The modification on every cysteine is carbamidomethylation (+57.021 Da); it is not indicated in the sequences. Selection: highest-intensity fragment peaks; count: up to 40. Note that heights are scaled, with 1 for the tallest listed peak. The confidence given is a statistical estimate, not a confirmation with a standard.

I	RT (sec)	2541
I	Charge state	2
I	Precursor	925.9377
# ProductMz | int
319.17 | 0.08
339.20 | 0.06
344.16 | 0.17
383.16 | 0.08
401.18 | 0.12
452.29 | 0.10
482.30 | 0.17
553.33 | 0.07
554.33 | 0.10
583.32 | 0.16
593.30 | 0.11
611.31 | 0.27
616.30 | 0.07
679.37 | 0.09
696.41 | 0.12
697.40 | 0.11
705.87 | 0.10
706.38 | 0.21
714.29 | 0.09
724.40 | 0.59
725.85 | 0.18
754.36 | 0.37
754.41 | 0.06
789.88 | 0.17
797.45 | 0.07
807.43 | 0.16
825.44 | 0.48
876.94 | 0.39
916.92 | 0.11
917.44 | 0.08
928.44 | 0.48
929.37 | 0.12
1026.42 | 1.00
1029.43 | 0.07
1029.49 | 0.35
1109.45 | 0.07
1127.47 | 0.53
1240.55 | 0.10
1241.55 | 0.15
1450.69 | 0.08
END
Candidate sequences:
1) SGGAAGPLLTPSQS[+79.9663]LDGSR (moderate)
2) SGGAAGPLLTPSQSLDGS[+79.9663]R (very weak)
The doubt is over which residue is modified.
Protein: BTB/POZ domain-containing protein KCTD12 (KCTD12, Q96CX2); Taxon: Homo sapiens
Peak assignments for the first candidate: y3 319.17, int. AGPL 339.20, b5 344.16, b6-H2O 383.16, b6 401.18, a8 583.32, b8-H2O 593.30, b8 611.31, y6-H3PO4 616.30, b9-H2O 706.38, y6 714.29, b9 724.40, y13++ 725.85, y14++ 754.36, y15++ 789.88, a10 797.45, b10-H2O 807.43, b10 825.44, parent-H2O++ 916.92, y9-H3PO4 928.44, y8 929.37, y9 1026.42, y10-H3PO4 1029.49, y10-H2O 1109.45, y10 1127.47, y11 1240.55, y11 13C 1241.55, y13 1450.69

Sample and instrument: Sample source (organism): Homo sapiens. Proteins were digested with trypsin. The data come from autoflex.